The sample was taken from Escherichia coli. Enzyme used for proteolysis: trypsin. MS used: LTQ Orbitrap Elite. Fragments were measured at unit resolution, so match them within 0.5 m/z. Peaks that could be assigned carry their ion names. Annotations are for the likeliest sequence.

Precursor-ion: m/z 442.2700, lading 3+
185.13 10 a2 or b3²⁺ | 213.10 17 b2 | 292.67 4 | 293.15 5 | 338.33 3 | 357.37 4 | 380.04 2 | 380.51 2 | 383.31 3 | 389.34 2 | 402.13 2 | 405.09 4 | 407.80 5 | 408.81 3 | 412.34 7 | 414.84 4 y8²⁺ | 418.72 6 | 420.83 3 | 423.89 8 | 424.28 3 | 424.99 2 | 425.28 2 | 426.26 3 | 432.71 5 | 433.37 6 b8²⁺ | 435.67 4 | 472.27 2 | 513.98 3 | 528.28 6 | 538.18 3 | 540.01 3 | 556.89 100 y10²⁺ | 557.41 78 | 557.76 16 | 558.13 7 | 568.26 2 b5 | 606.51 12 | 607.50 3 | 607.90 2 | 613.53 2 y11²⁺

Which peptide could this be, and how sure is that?
VLRQAVVVPESK
Match confidence: highly likely

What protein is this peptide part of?
Magnesium and cobalt efflux protein CorC (corC, P0AE80), residues 138 to 149.

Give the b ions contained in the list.
b2, b5 and b8.

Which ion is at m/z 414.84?
At m/z 414.84: y8²⁺, corresponding to the last 8 residues (AVVVPESK), charge 2+.